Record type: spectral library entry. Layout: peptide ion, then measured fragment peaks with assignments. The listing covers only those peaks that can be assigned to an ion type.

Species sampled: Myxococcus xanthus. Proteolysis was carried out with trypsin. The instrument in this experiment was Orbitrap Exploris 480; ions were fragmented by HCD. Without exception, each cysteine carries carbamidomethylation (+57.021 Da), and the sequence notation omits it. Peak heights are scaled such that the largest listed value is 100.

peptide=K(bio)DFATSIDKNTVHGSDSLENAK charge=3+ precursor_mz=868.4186
[327.184 5] a1 / [332.193 27] y3 / [452.196 17] b2-H2O
[461.237 8] y4 / [470.207 88] b2 / [529.250 58] y10++
[599.264 9] b3-H2O / [617.275 42] b3 / [661.349 21] y6
[665.318 8] b10-NH3++ / [673.827 10] b10++ / [686.322 10] y13++
[688.309 28] b4 / [715.350 10] b11-H2O++ / [715.848 10] b11-NH3++
[724.350 7] b11++ / [750.374 40] y14++ / [758.365 8] y7-H2O
[765.376 10] b12-NH3++ / [771.356 10] b5-H2O / [773.880 7] b12++
[776.385 7] y7 / [789.359 11] b5 / [807.885 19] y15++
[833.417 9] b13-H2O++ / [842.415 28] b13++ / [858.380 8] b6-H2O
[862.423 36] precursor-H2O+++ / [862.749 100] precursor-NH3+++ / [864.434 13] y16++
[870.919 10] b14++ / [907.944 28] y17++ / [920.431 64] y9
[949.974 6] y18-NH3++ / [958.476 35] y18++ / [971.953 12] b16++
[989.488 5] b7 / [993.987 37] y19++ / [1039.481 5] y10-H2O
[1040.485 6] y10-H2O 13C / [1057.490 66] y10 / [1059.023 11] y20-NH3++
[1067.533 66] y20++ / [1086.510 6] b8-H2O / [1104.506 15] b8
[1125.038 18] y21++ / [1136.537 13] b19++ / [1156.563 9] y11
[1193.558 12] b20++ / [1229.072 9] b21++ / [1229.573 17] b21++ 13C
[1257.619 8] y12 / [1371.666 9] y13 / [1529.745 5] b12-NH3
[1546.781 14] b12
Chance of being right: 90%